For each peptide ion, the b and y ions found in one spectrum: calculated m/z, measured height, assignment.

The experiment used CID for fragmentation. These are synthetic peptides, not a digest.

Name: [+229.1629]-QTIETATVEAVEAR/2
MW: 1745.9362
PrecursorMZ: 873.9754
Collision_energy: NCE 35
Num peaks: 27
246.156 77 y2+
358.229 522 b1+
375.199 92 y3+
459.276 476 b2+
473.254 138 y9++
474.267 92 y4+
545.304 676 y5+
572.361 492 b3+
588.299 15 y11++
644.841 46 y12++
674.347 277 y6+
701.403 968 b4+
773.415 215 y7+
802.451 815 b5+
874.463 15 y8+
945.500 492 y9+
974.536 323 b7+
1046.548 968 y10+
1073.604 184 b8+
1175.590 953 y11+
1202.647 661 b9+
1273.684 277 b10+
1288.674 461 y12+
1372.752 277 b11+
1389.722 999 y13+
1501.795 584 b12+
1572.832 200 b13+

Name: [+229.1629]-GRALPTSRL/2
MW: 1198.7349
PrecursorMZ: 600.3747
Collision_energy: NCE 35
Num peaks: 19
287.192 20 b1+
288.203 20 y2+
314.211 10 b4++
362.737 10 b5++
375.235 30 y3+
413.261 30 b6++
443.293 170 b2+
456.777 50 b7++
457.283 60 y8++
476.283 20 y4+
514.330 789 b3+
534.827 999 b8++
573.336 120 y5+
627.414 90 b4+
686.420 90 y6+
757.457 230 y7+
825.514 30 b6+
912.546 90 b7+
913.558 60 y8+

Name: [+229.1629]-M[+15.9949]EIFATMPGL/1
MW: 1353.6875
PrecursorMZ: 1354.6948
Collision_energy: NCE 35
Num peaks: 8
506.248 20 b2+
619.332 80 b3+
766.401 90 b4+
837.438 200 b5+
938.485 430 b6+
1069.526 999 b7+
1166.579 30 b8+
1223.600 120 b9+

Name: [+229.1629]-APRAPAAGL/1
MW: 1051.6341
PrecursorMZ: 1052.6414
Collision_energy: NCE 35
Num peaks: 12
301.207 150 b1+
398.260 20 b2+
428.250 110 y5+
499.287 120 y6+
554.361 889 b3+
625.398 420 b4+
655.389 40 y7+
722.451 20 b5+
752.441 999 y8+
793.488 150 b6+
864.525 200 b7+
921.547 440 b8+

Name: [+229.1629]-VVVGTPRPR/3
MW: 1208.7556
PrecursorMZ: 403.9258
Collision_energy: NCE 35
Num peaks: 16
175.119 163 y1+
263.166 186 y4++
272.172 139 y2+
313.690 23 y5++
329.239 163 b1+
342.201 46 y6++
428.307 441 b2+
441.269 186 y8++
469.803 116 b7++
518.329 279 b8++
525.326 186 y4+
527.375 999 b3+
584.397 325 b4+
626.373 23 y5+
683.395 70 y6+
685.445 116 b5+

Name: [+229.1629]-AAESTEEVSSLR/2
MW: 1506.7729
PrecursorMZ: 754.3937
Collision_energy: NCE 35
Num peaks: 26
288.203 20 y2+
301.207 230 b1+
345.693 50 y6++
372.244 220 b2+
375.235 30 y3+
410.214 20 y7++
462.267 120 y4+
501.287 480 b3+
504.254 20 y9++
561.336 639 y5+
568.775 10 y10++
588.319 200 b4+
604.294 40 y11++
689.367 220 b5+
690.378 539 y6+
818.409 529 b6+
819.421 190 y7+
920.468 210 y8+
947.452 999 b7+
1007.500 859 y9+
1046.520 380 b8+
1133.552 160 b9+
1136.543 310 y10+
1207.580 589 y11+
1220.584 80 b10+
1333.668 130 b11+

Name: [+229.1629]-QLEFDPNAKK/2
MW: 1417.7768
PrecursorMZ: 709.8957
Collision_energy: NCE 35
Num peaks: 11
275.208 20 y2+
346.245 20 y3+
410.222 10 y7++
471.313 10 b2+
531.285 30 y9++
557.341 999 y5+
636.843 10 b9++
672.367 170 y6+
819.436 380 y7+
948.479 490 y8+
1061.563 250 y9+

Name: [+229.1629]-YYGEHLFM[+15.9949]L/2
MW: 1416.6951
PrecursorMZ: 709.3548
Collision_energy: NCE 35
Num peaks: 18
279.137 80 y2+
393.234 30 b1+
426.206 190 y3+
431.710 20 y7++
440.214 689 b5++
496.756 559 b6++
539.290 40 y4+
556.297 190 b2+
570.290 769 b7++
613.318 30 b3+
643.807 999 b8++
676.349 100 y5+
742.361 230 b4+
862.413 20 y7+
879.420 390 b5+
992.504 529 b6+
1025.476 20 y8+
1139.572 210 b7+

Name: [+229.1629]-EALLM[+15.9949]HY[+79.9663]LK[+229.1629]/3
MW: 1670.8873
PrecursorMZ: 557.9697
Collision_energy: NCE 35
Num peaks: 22
245.184 20 y2++
359.213 70 b1+
366.698 10 y3++
376.276 869 y1+
430.250 110 b2+
435.228 929 y4++
470.760 390 b6++
489.360 989 y2+
508.746 529 y5++
543.334 599 b3+
565.288 30 y6++
592.275 999 b7++
621.830 60 y7++
648.817 250 b8++
656.418 509 b4+
657.348 270 y8++
732.389 519 y3+
803.453 420 b5+
869.448 170 y4+
940.512 40 b6+
1016.484 20 y5+
1183.542 10 b7+

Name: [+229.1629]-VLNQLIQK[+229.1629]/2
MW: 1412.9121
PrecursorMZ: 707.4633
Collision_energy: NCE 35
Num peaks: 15
329.239 819 b1+
376.276 500 y1+
442.323 589 b2+
486.806 220 y6++
504.334 819 y2+
556.366 519 b3+
617.418 849 y3+
684.424 779 b4+
730.502 519 y4+
797.508 979 b5+
858.561 290 y5+
910.592 759 b6+
972.604 759 y6+
1038.651 410 b7+
1085.688 999 y7+

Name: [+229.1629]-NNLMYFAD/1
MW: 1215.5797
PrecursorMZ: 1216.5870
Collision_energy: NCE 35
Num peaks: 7
344.213 10 b1+
458.256 150 b2+
571.340 320 b3+
702.381 649 b4+
865.444 849 b5+
1012.512 999 b6+
1083.549 919 b7+

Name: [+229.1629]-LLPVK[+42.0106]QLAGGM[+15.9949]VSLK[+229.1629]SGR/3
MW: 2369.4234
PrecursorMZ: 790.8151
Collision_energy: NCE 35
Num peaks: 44
319.172 20 y3+
338.719 20 y4++
343.254 380 b1+
395.261 30 y5++
411.786 210 b5++
438.777 30 y6++
456.338 619 b2+
475.815 90 b6++
488.311 80 y7++
532.357 190 b7++
553.391 50 b3+
561.829 110 y8++
567.876 50 b8++
590.339 60 y9++
596.387 30 b9++
618.850 100 y10++
624.898 40 b10++
652.460 230 b4+
654.369 90 y11++
676.430 110 y4+
698.415 30 b11++
710.911 40 y12++
747.949 60 b12++
774.940 120 y13++
822.565 130 b5+
848.007 50 b14++
859.993 70 y14++
876.546 150 y6+
909.527 20 y15++
950.624 210 b6+
958.053 999 y16++
975.615 90 y7+
1014.595 320 y17++
1063.708 110 b7+
1098.663 190 b17++
1122.650 20 y8+
1134.745 80 b8+
1179.672 40 y9+
1191.766 30 b9+
1236.693 90 y10+
1248.788 30 b10+
1307.730 70 y11+
1420.814 20 y12+
1695.008 20 b14+

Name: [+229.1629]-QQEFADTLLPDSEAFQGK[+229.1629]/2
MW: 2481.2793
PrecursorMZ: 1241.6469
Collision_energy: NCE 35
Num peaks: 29
376.276 30 y1+
433.297 60 y2+
486.287 40 b2+
561.356 50 y3+
615.330 120 b3+
708.424 50 y4+
717.396 10 y11++
762.398 80 b4+
779.461 100 y5+
833.435 70 b5+
908.504 20 y6+
948.462 549 b6+
995.536 390 y7+
1049.510 160 b7+
1110.563 80 y8+
1162.594 400 b8+
1207.616 999 y9+
1275.678 629 b9+
1320.700 270 y10+
1433.784 80 y11+
1487.758 240 b11+
1534.831 450 y12+
1649.858 100 y13+
1703.833 80 b13+
1720.896 90 y14+
1774.870 50 b14+
1867.964 50 y15+
1921.938 40 b15+
1997.006 30 y16+

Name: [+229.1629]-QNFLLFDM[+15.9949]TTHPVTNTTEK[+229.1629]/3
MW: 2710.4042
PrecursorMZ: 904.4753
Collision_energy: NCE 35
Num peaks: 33
376.276 172 y1+
472.272 34 b2+
505.318 69 y2+
559.816 69 y8++
606.366 103 y3+
619.340 172 b3+
628.346 138 y9++
678.870 103 y10++
707.414 138 y4+
732.424 172 b4+
797.400 276 b11++
802.911 207 y12++
821.457 138 y5+
845.508 172 b5+
845.927 69 b12++
860.425 172 y13++
895.461 103 b13++
922.504 241 y6+
933.959 69 y14++
992.577 103 b6+
1003.006 34 b15++
1021.573 103 y7+
1053.530 69 b16++
1107.604 172 b7+
1118.625 999 y8+
1120.577 69 y17++
1168.575 103 b18++
1254.639 34 b8+
1255.684 69 y9+
1355.687 34 b9+
1456.734 103 b10+
1457.780 103 y11+
1593.793 69 b11+